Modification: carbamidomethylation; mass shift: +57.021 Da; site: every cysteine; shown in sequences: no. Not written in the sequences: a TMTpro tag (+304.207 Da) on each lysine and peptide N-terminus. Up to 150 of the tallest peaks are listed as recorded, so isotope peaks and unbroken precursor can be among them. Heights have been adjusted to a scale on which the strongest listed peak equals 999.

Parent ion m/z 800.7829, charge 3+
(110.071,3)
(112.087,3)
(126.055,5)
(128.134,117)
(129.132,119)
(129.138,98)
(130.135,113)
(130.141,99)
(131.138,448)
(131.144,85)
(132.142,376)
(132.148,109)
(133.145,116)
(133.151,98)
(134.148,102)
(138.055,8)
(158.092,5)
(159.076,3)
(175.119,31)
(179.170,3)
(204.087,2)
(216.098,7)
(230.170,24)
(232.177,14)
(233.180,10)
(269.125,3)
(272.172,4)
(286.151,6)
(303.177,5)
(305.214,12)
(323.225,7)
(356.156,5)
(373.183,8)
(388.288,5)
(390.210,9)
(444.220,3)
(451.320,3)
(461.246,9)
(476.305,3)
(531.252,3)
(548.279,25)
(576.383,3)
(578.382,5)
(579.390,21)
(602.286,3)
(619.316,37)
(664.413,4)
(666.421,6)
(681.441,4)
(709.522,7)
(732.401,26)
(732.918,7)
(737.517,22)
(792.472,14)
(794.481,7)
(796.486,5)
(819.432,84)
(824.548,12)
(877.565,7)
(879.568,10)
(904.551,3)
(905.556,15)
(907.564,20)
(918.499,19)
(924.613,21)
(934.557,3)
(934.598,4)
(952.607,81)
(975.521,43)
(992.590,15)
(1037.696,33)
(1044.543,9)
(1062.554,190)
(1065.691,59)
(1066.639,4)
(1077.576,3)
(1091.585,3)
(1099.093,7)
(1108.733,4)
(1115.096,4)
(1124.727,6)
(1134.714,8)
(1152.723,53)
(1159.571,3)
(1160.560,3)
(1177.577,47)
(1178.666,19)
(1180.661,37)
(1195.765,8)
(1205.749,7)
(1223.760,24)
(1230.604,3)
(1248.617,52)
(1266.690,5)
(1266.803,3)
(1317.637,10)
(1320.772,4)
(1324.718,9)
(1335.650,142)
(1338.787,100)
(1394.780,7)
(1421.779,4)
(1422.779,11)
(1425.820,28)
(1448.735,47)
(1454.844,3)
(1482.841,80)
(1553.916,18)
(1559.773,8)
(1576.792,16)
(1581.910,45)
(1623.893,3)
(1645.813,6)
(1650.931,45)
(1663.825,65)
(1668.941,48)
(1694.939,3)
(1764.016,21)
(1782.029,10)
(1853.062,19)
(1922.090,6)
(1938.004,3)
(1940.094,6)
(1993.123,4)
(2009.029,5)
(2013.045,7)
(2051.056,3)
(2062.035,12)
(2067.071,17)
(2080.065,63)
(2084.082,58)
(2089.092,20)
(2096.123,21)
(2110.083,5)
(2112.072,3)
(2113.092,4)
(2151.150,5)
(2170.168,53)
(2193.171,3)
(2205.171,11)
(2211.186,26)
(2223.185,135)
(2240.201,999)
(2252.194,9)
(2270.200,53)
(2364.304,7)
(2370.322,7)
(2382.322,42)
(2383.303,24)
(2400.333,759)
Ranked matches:
1) KSQISADSGVSLASASQR - 99%
Mods: only the fixed ones
Intensity explained: 69%
Cleavages seen: 17 of 17
Protein's organism: Rattus norvegicus
Precursor neutral mass: 2399.327 Da
Residues whose order the peaks leave open: none
Interpreted peaks:
* 112.09 = imm(R-NH3)
* 128.13 = reporter
* 129.13 = reporter
* 129.14 = reporter
* 130.14 = reporter
* 130.14 = reporter
* 131.14 = reporter
* 131.14 = reporter
* 132.14 = reporter
* 132.15 = reporter
* 133.15 = reporter
* 133.15 = reporter
* 134.15 = reporter
* 158.09 = y1-NH3
* 175.12 = y1
* 286.15 = y2-NH3
* 303.18 = y2
* 305.21 = whole tag
* 373.18 = y3-NH3
* 390.21 = y3
* 444.22 = y4-NH3
* 461.25 = y4
* 531.25 = y5-NH3
* 548.28 = y5
* 602.29 = y6-NH3
* 619.32 = y6
* 709.52 = a1
* 732.40 = y7
* 732.92 = b9-H2O^2
* 737.52 = b1
* 819.43 = y8
* 824.55 = b2
* 918.50 = y9
* 924.61 = a3
* 934.60 = b3-H2O
* 952.61 = b3
* 975.52 = y10
* 1037.70 = a4
* 1044.54 = y11-H2O
* 1062.55 = y11
* 1065.69 = b4
* 1124.73 = a5
* 1134.71 = b5-H2O
* 1152.72 = b5
* 1159.57 = y12-H2O
* 1160.56 = y12-NH3
* 1177.58 = y12
* 1195.77 = a6
* 1205.75 = b6-H2O
* 1223.76 = b6
* 1230.60 = y13-H2O
* 1248.62 = y13
* 1317.64 = y14-H2O
* 1320.77 = b7-H2O
* 1335.65 = y14
* 1338.79 = b7
* 1425.82 = b8
* 1448.74 = y15
* 1454.84 = a9
* 1482.84 = b9
* 1553.92 = a10
* 1559.77 = y16-NH3
* 1576.79 = y16
* 1581.91 = b10
* 1645.81 = y17-H2O
* 1650.93 = b11-H2O
* 1663.83 = y17
* 1668.94 = b11
* 1764.02 = b12-H2O
* 1782.03 = b12
* 1853.06 = b13
* 1922.09 = b14-H2O
* 1940.09 = b14
* 1993.12 = b15-H2O
* 2400.33 = parent

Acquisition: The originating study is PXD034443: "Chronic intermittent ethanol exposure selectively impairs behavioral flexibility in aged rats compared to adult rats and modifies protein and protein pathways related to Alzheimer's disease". The sample was obtained from Rattus norvegicus. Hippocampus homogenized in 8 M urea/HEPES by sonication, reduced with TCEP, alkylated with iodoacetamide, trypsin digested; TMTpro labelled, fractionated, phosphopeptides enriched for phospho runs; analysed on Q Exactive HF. Conditions of this sample: material: hippocampus; time: aged (70 weeks old at start); tmt mix: ethanol gavage and water gavage rats; fraction: 9. Protein cleavage by trypsin. The measurements were made on Q Exactive HF.